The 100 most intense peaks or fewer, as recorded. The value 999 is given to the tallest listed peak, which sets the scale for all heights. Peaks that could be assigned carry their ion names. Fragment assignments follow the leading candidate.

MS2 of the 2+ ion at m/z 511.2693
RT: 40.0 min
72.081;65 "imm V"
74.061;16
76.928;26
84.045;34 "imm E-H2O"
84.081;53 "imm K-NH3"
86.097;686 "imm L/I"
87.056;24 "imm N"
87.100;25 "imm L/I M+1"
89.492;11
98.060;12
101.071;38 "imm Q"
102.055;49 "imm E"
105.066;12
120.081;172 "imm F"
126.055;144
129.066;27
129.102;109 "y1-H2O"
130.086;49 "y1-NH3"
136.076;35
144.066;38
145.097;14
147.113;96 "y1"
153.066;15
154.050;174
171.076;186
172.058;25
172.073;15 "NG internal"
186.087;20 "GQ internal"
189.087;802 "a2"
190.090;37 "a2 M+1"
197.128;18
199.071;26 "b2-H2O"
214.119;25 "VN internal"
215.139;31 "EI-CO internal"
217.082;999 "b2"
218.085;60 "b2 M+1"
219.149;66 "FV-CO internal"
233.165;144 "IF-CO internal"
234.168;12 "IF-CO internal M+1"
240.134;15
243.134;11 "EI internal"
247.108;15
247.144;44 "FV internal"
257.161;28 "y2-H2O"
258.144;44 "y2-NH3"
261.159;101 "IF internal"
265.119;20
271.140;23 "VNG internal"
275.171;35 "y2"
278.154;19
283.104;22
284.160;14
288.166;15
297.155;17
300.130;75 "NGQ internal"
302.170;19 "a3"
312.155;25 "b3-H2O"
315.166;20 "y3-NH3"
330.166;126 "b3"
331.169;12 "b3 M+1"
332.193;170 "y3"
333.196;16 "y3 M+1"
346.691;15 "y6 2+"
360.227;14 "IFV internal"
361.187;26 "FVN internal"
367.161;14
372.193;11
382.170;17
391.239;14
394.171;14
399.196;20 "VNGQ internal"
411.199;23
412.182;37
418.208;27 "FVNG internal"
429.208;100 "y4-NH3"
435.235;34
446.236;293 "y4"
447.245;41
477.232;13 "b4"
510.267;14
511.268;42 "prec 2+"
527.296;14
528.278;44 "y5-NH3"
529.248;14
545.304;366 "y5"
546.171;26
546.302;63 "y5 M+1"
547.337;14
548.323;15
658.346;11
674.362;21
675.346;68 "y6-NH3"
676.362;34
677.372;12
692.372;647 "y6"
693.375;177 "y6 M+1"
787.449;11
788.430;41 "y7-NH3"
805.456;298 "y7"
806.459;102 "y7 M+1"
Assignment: SEIFVNGQK [0.99]
Modified residues: none; Elemental formula: C45H72N12O15; Protein: Glycosyl hydrolase, family 2 (PBR_0787, D8E0G2); Position in protein: 100-108; Organism: Segatella baroniae; Neutral mass: 1020.524 Da

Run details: Species: Segatella baroniae B14. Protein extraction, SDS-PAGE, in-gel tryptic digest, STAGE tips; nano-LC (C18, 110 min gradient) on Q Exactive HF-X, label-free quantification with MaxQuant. Sample conditions: strain: B14; material: cells; medium: M2-B. The digestion used trypsin. Fragmented by HCD.